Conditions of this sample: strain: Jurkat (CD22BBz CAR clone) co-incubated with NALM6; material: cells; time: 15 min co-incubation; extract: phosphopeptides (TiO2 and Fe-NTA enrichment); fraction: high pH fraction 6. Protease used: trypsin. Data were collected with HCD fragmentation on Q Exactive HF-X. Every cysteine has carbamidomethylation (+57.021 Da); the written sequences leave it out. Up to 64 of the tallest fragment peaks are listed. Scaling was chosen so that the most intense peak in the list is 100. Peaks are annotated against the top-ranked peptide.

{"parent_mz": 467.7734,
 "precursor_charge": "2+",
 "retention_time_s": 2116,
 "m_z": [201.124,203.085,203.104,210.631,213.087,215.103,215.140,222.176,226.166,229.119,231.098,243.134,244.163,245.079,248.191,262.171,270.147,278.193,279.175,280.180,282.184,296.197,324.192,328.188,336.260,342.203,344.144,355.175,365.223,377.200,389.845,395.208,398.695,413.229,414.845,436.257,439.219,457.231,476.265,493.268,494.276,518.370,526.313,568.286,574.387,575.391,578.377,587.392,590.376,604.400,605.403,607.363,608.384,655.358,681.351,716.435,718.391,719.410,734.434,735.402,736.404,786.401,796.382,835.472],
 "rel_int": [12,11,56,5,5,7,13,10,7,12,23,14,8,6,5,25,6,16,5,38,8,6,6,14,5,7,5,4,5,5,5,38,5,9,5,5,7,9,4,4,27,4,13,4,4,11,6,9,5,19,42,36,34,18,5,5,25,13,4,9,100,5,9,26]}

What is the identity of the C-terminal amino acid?
Lysine, written K.

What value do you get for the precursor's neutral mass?
Neutral mass: 933.532 Da; formula: (m/z − 1.00728) × 2.

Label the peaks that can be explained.
y2 +EK[+4.0251] at 280.180, y3 +D at 395.208, y4 +V at 494.276, y5 +I at 607.363, y6 +E at 736.404, y7 +V at 835.472, b3 +VVE at 328.188, y2-H2O at 262.171, y3-H2O at 377.200, y4-H2O at 476.265, y6-H2O at 718.391, internal VE-CO at 201.124, internal VD at 215.103, internal EI-CO at 215.140, internal VE at 229.119, internal EI at 243.134, internal DE at 245.079, internal VEI-H2O at 324.192, internal VEI at 342.203, internal VDE at 344.144, internal EIVD at 457.231

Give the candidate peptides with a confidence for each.
VVEIVDEK[+4.0251]
Confidence: firm, 99%

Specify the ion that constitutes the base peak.
m/z 736.404: y6, the last 6 residues (EIVDEK), charge 1+.

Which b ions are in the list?
b3.

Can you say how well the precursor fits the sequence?
Theoretical m/z = 467.7733, thus error = +0.2 ppm.

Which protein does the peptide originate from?
La-related protein 1 (LARP1, Q6PKG0), residues 466 to 473.